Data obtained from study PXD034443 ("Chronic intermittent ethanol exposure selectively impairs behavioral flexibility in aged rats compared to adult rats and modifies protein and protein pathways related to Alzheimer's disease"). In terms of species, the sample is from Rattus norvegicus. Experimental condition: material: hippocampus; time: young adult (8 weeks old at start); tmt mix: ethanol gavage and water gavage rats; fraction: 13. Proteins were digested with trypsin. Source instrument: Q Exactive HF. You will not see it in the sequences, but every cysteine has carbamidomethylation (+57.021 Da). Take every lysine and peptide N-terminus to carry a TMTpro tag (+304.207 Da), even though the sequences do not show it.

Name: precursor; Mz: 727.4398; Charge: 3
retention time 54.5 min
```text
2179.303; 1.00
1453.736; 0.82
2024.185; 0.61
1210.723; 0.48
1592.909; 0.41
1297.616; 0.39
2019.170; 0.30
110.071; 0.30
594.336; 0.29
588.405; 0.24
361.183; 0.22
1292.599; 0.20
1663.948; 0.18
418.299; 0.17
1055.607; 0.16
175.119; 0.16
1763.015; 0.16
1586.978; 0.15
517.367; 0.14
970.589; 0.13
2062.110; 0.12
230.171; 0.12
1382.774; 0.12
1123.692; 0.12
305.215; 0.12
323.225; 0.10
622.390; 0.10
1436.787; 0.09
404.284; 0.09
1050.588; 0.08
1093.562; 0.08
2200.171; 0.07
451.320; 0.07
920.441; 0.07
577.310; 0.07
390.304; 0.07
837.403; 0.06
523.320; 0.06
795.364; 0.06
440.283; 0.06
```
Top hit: IVAPIGDSPKPPPQR
Posterior probability: 0.99
PTMs: only the fixed ones | Elemental formula: C87[13C]14H168N22[15N]4O26 | Monoisotopic mass: 2179.2974 Da | Precursor mass error: +0.1 ppm | Explained intensity: 36% | Bond coverage: 8 of 14 | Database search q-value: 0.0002 | Neutral mass: 2179.298 Da | Order taken from the database: P4-I5, G6-D7, P9-K10, P11-Q14
Annotated peaks:
y1+	175.119
y5+	594.336
y7+	1123.692
y8+	1210.723
y10+	1382.774
y12+	1592.909
y13+	1663.948
y14+	1763.015
b1+	418.299
b2+	517.367
b3+	588.405
b7+	970.589
b10+	1586.978
y5-NH3+	577.310
a1+	390.304
whole tag	305.215